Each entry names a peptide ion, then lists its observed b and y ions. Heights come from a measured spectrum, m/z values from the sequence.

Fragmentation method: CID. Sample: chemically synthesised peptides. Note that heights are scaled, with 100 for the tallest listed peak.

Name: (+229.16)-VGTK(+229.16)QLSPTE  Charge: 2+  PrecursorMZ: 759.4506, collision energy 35
1189.663	12 = y9
1172.740	22 = b7
1132.641	2 = y8
1085.708	11 = b6
1031.593	3 = y7
972.624	6 = b5
844.566	7 = b4
685.924	36 = b9(2+)
635.400	3 = b8(2+)
595.335	1 = y9(2+)
586.874	100 = b7(2+)
543.358	50 = b6(2+)
487.308	28 = b3
433.193	4 = y4
386.260	1 = b2
346.161	8 = y3
329.239	7 = b1
249.108	2 = y2

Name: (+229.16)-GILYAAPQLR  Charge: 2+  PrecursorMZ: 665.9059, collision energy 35
1156.693	10 = b9
1044.620	11 = y9
1043.609	14 = b8
931.536	41 = y8
818.497	100 = b6
747.460	33 = b5
676.423	19 = b4
655.389	24 = y6
584.352	14 = y5
513.314	50 = y4
409.730	1 = y7(2+)
400.276	30 = b2
288.203	3 = y2
287.192	16 = b1

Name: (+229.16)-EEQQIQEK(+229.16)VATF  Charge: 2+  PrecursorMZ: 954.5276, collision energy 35
1549.842	6 = y11
1471.816	1 = b8
1420.800	8 = y10
1292.741	6 = y9
1164.683	10 = y8
1114.558	21 = b7
1051.599	16 = y7
985.515	12 = b6
923.540	12 = y6
871.988	62 = b11(2+)
857.457	26 = b5
821.464	77 = b10(2+)
794.497	16 = y5
785.946	100 = b9(2+)
744.373	20 = b4
736.411	78 = b8(2+)
616.314	10 = b3
488.255	12 = b2
359.213	7 = b1

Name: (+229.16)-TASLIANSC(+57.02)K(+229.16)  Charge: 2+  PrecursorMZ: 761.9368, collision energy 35
1192.656	28 = y9
1147.598	10 = b9
1121.619	31 = y8
1034.587	27 = y7
987.567	11 = b8
921.503	60 = y6
900.535	19 = b7
808.418	100 = y5
786.492	35 = b6
737.381	48 = y4
715.455	93 = b5
623.338	32 = y3
602.371	65 = b4
561.313	2 = y8(2+)
536.306	23 = y2
517.797	6 = y7(2+)
489.287	36 = b3
461.255	6 = y6(2+)
404.713	1 = y5(2+)
402.255	19 = b2
376.276	23 = y1
331.218	16 = b1

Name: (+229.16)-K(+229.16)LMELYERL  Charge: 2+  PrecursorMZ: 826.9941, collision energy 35
1365.785	27 = b7
1236.743	9 = b6
1073.679	11 = b5
1066.560	21 = y8
960.595	46 = b4
953.476	12 = y7
831.553	7 = b3
761.447	100 = b8(2+)
700.512	12 = b2
693.393	46 = y5
683.396	30 = b7(2+)
618.875	18 = b6(2+)
587.428	20 = b1
580.309	12 = y4
537.343	12 = b5(2+)
480.801	18 = b4(2+)
417.246	2 = y3
288.203	7 = y2

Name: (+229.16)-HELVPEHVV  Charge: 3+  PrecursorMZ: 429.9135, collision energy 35
708.424	18 = b4
679.377	11 = y6
609.356	38 = b3
585.827	4 = b8(2+)
580.309	100 = y5
536.293	37 = b7(2+)
496.272	13 = b2
483.256	1 = y4
467.763	3 = b6(2+)
396.734	12 = y7(2+)
367.229	7 = b1
354.214	65 = y3
340.192	42 = y6(2+)
305.182	67 = b3(2+)
290.658	59 = y5(2+)
248.639	9 = b2(2+)
217.155	3 = y2

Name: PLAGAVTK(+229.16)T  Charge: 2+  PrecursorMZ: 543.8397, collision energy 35
989.619	2 = y8
876.535	47 = y7
805.498	32 = y6
748.477	12 = y5
677.440	57 = y4
610.356	12 = b7
578.371	91 = y3
509.308	56 = b6
495.313	3 = y8(2+)
484.311	100 = b8(2+)
477.323	27 = y2
438.771	6 = y7(2+)
410.240	38 = b5
374.742	1 = y5(2+)
339.203	8 = b4
282.181	14 = b3
211.144	15 = b2

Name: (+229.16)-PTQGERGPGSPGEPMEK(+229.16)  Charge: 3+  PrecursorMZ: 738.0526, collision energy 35
1479.739	14 = b13
1314.656	16 = y11
1257.635	9 = y10
1196.622	21 = b10
1160.582	5 = y9
1109.590	5 = b9
1103.560	5 = y8
1052.569	2 = b8
1016.528	60 = y7
955.516	5 = b7
943.467	26 = y16(2+)
919.476	79 = y6
918.941	65 = b16(2+)
898.494	16 = b6
892.944	16 = y15(2+)
862.454	12 = y5
854.420	14 = b15(2+)
828.914	40 = y14(2+)
800.404	5 = y13(2+)
788.899	7 = b14(2+)
742.393	19 = b5
740.373	14 = b13(2+)
733.412	44 = y4
675.852	49 = b12(2+)
657.832	21 = y11(2+)
647.341	21 = b11(2+)
636.359	28 = y3
629.321	16 = y10(2+)
613.351	23 = b4
598.815	60 = b10(2+)
580.795	9 = y9(2+)
556.329	21 = b3
555.299	19 = b9(2+)
526.788	2 = b8(2+)
508.768	33 = y7(2+)
505.318	53 = y2
478.262	19 = b7(2+)
449.751	49 = b6(2+)
428.271	12 = b2
376.276	100 = y1
367.209	14 = y4(2+)
318.683	2 = y3(2+)
253.163	2 = y2(2+)

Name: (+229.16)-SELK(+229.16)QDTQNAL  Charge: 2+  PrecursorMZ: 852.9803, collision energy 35
1388.758	3 = y10
1260.720	5 = b7
1259.716	5 = y9
1159.672	14 = b6
1146.632	4 = y8
1044.645	3 = b5
916.587	6 = b4
789.374	2 = y7
787.433	88 = b10(2+)
751.914	54 = b9(2+)
694.893	16 = b8(2+)
630.864	7 = b7(2+)
580.340	100 = b6(2+)
559.329	3 = b3
546.288	1 = y5
522.826	6 = b5(2+)
446.245	7 = b2
445.241	1 = y4
317.182	2 = y3

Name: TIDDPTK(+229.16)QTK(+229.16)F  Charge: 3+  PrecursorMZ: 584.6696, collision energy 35
1000.551	2 = b7
793.961	4 = b10(2+)
769.435	100 = y9(2+)
752.450	44 = y4
711.922	38 = y8(2+)
654.408	88 = y7(2+)
643.293	4 = b6
624.392	26 = y3
615.332	19 = b9(2+)
605.882	13 = y6(2+)
564.809	29 = b8(2+)
555.358	23 = y5(2+)
542.246	4 = b5
523.344	35 = y2
500.779	72 = b7(2+)
445.193	20 = b4
376.729	3 = y4(2+)
330.166	7 = b3
215.139	14 = b2

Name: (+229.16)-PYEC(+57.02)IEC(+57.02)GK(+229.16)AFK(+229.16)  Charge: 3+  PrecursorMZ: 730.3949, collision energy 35
1862.954	1 = y11
1666.833	2 = b10
1570.849	2 = y9
1410.818	2 = y8
1297.734	7 = y7
1238.538	5 = b8
1181.517	9 = b7
1168.691	10 = y6
1021.486	59 = b6
1008.661	83 = y5
951.639	4 = y4
931.981	29 = y11(2+)
907.455	33 = b11(2+)
892.444	24 = b5
850.449	44 = y10(2+)
833.920	38 = b10(2+)
798.402	85 = b9(2+)
785.928	100 = y9(2+)
779.360	20 = b4
705.913	33 = y8(2+)
649.371	44 = y7(2+)
619.329	51 = b3
594.381	54 = y3
584.849	75 = y6(2+)
523.344	54 = y2
504.834	30 = y5(2+)
490.286	16 = b2
476.323	9 = y4(2+)
376.276	39 = y1

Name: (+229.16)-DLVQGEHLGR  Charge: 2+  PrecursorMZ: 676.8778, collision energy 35
1178.637	13 = b9
1121.615	5 = b8
1008.559	64 = y9
895.474	33 = y8
871.472	74 = b6
796.406	29 = y7
742.430	11 = b5
685.408	18 = b4
668.347	100 = y6
611.326	8 = y5
589.822	15 = b9(2+)
561.311	14 = b8(2+)
557.350	36 = b3
504.783	65 = y9(2+)
482.283	67 = y4
458.281	27 = b2
448.241	1 = y8(2+)
345.224	44 = y3
232.140	6 = y2

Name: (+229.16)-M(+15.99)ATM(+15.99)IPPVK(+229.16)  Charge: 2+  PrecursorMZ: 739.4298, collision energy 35
1102.584	8 = b8
1101.654	5 = y8
1030.617	9 = y7
929.569	3 = y6
906.463	2 = b6
809.410	30 = b5
782.534	6 = y5
696.326	9 = b4
669.450	100 = y4
572.397	5 = y3
549.290	3 = b3
475.344	3 = y2
448.243	5 = b2
377.206	6 = b1
376.276	16 = y1

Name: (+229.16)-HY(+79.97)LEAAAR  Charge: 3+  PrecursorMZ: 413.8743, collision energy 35
873.387	4 = y7
852.385	2 = b4
723.343	7 = b3
630.357	17 = y6
610.259	41 = b2
533.252	3 = b7(2+)
517.273	94 = y5
497.733	10 = b6(2+)
462.215	53 = b5(2+)
426.696	78 = b4(2+)
388.230	100 = y4
367.229	51 = b1
362.175	68 = b3(2+)
317.193	46 = y3
315.682	1 = y6(2+)
305.633	69 = b2(2+)
246.156	13 = y2
194.619	1 = y4(2+)
184.118	6 = b1(2+)
175.119	9 = y1